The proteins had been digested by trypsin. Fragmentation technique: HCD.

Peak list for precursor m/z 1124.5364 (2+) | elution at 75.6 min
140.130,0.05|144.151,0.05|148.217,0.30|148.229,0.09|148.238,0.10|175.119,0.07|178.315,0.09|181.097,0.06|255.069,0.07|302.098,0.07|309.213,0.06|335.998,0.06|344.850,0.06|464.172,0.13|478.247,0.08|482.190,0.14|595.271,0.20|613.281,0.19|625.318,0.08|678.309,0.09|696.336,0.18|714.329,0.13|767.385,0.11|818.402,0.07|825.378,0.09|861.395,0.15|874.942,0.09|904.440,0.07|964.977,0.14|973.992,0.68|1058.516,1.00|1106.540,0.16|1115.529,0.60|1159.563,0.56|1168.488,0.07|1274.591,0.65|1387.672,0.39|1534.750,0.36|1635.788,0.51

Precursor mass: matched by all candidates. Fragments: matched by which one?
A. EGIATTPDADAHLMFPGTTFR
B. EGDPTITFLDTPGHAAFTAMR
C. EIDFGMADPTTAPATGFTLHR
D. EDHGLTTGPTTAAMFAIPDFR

B, that is, EGDPTITFLDTPGHAAFTAMR. Matched b and y ions by option: 1 for A, 18 for B, 1 for C and 1 for D.

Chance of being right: 99%
Identified fragments:
- 175.119: y1
- 302.098: b3
- 478.247: y4
- 482.190: b5-H2O
- 595.271: b6-H2O
- 613.281: b6
- 625.318: y5
- 714.329: b7
- 767.385: y7
- 818.402: y15++
- 861.395: b8
- 874.942: y16++
- 904.440: y8
- 964.977: y18-H2O++
- 973.992: y18++
- 1058.516: y10
- 1115.529: precursor-H2O++
- 1159.563: y11
- 1274.591: y12
- 1387.672: y13
- 1534.750: y14
- 1635.788: y15